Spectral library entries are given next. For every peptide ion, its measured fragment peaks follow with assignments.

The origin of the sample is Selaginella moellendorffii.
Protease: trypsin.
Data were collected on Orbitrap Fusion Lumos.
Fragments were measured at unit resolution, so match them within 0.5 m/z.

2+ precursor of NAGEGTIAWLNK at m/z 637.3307
372.17 | 132 b4
374.33 | 90 y3
529.23 | 99
530.40 | 90
544.85 | 82
549.93 | 75
560.53 | 260 y4
561.49 | 71 y4 13C
571.31 | 72
577.20 | 113
580.62 | 158 y11++
588.32 | 64
596.72 | 86
605.72 | 72
609.35 | 91
610.30 | 67
611.30 | 71
613.23 | 96
614.52 | 96 y5-NH3
616.15 | 96
617.62 | 181
618.63 | 126
619.70 | 263
620.52 | 170
621.77 | 163
623.75 | 66
624.72 | 298
625.60 | 187
626.46 | 112
627.73 | 999
628.42 | 584 parent-H2O++
629.06 | 665
631.39 | 153 y5
652.33 | 77
656.76 | 79
662.07 | 146
696.52 | 91 b8-H2O
697.41 | 89
714.61 | 343 b8
718.78 | 94
720.26 | 187
721.38 | 94
735.72 | 76
739.83 | 82
744.61 | 131 y6
756.80 | 65
763.22 | 123
769.23 | 385
823.97 | 129
824.68 | 187
845.84 | 70 y7
848.04 | 140
848.71 | 137
855.62 | 86
882.53 | 72 b9-H2O
883.69 | 81
900.54 | 87 b9
902.67 | 496 y8
903.81 | 280 y8 13C
931.64 | 126
1013.75 | 93 b10 or y9-H2O
1031.77 | 138 y9
1088.82 | 370 y10
1089.76 | 123 y10 13C
Confidence: 0.99

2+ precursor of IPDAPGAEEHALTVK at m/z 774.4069
397.38 | 90 b4
528.48 | 104
540.55 | 85
557.48 | 75
576.50 | 140 y11++
577.18 | 80
609.06 | 92
612.02 | 290 y12++
642.75 | 85
652.12 | 84
668.73 | 82
669.57 | 97 y13++
670.54 | 104
671.45 | 95
673.41 | 81
674.16 | 74
708.89 | 75 y14-H2O++
718.07 | 510 y14++
719.00 | 75
719.84 | 136
720.78 | 80
721.66 | 107
724.70 | 162
729.60 | 153
730.86 | 92
731.92 | 100
738.89 | 81
741.64 | 142
744.33 | 129
747.25 | 181
748.13 | 82
750.43 | 73
751.36 | 190 b8
752.52 | 91 b8 13C
753.50 | 110
754.72 | 129
755.70 | 385
756.62 | 999
757.49 | 164
758.57 | 318
759.55 | 157
761.05 | 306
762.24 | 234
763.01 | 153
764.15 | 305
765.25 | 719 parent-H2O++
766.15 | 120
790.54 | 151
848.64 | 91
877.64 | 316
878.68 | 171
990.49 | 175
991.66 | 75
1047.73 | 199
1048.70 | 93
1054.58 | 96 y10
1085.75 | 74
1088.86 | 84
1134.78 | 112
1135.70 | 129
1151.81 | 463 y11
1152.85 | 178 y11 13C
1205.77 | 85
1337.99 | 79
Confidence: 0.99